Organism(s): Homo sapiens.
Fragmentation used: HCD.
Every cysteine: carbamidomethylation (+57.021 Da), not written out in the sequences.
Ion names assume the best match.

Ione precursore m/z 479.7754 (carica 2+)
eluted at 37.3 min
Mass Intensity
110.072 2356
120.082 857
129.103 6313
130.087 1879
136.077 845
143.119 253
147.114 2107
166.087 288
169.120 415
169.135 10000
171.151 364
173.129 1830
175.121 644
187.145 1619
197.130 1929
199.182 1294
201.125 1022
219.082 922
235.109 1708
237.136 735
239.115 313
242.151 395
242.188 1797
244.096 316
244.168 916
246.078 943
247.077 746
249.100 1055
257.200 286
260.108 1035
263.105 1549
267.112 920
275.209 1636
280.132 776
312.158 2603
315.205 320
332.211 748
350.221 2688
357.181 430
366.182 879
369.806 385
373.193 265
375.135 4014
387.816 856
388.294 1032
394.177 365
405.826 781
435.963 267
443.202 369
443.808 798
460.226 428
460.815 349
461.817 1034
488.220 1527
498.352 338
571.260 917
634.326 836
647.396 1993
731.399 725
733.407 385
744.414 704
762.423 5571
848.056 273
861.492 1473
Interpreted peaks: y(1) (147.11), y(2) (275.21), y(3) (388.29), y(5) (647.40), y(6) (762.42), y(7) (861.49), b(2) (197.13), b(3) (312.16), b(4) (443.20), b(5) (571.26), y(1)-H2O (129.10), y(1)-NH3 (130.09), y(2)-H2O (257.20), y(6)-H2O (744.41), a(2) (169.14), internal-MQL (373.19), internal-DMQ (375.14), internal-DMQL (488.22)
Sequences that fit: {"PVDMQLKK": "99%"}
Mods: none | Formula: C42H75N11O12S | Theoretical neutral mass: 957.5317 Da | Explained intensity: 53% | Cleavages seen: 7 of 7 | Taxon: Homo sapiens | Observed mass: 957.536 Da